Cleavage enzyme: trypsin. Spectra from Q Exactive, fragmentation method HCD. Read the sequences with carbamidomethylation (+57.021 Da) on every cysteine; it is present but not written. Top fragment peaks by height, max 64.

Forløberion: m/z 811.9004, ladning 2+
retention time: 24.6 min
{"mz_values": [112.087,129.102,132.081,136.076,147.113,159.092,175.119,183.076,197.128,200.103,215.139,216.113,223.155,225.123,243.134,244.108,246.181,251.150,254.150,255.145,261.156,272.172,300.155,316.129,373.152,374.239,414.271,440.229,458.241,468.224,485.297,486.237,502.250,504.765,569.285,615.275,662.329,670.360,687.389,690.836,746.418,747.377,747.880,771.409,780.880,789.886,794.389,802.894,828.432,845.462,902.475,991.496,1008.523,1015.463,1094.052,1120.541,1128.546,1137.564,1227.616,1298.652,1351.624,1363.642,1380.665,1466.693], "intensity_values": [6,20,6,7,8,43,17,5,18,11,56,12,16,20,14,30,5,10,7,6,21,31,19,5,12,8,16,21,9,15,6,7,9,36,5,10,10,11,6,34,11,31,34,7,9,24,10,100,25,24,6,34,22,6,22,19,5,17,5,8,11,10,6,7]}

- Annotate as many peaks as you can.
    112.087 imm(R-NH3)
  136.076 imm(Y)
  159.092 imm(W)
  175.119 y1
  215.139 a2
  216.113 int(GW-CO)
  225.123 b2-H2O
  243.134 b2
  244.108 int(GW)
  255.145 y2-NH3
  272.172 y2
  300.155 b3
  316.129 int(WE)
  373.152 int(GWE)
  458.241 a4
  468.224 b4-H2O
  485.297 y4
  486.237 b4
  504.765 y9 2+
  569.285 y10 2+
  615.275 b5
  662.329 y11 2+
  670.360 y6-NH3
  687.389 y6
  690.836 y12 2+
  747.377 y13 2+
  747.880 y13 2+ M+1
  771.409 y7-NH3
  802.894 prec-H2O 2+
  828.432 y8-NH3
  845.462 y8
  991.496 y9-NH3
  1008.523 y9
  1120.541 y10-NH3
  1137.564 y10
  1351.624 b12
  1363.642 y12-NH3
  1380.665 y12

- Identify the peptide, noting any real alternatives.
  ELGWEYGTTTGRPR (0.99)

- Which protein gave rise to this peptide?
  Adenylosuccinate synthetase (purA, A3DK09, Acetivibrio thermocellus), residues 291 to 304.

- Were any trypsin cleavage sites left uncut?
  No site was missed.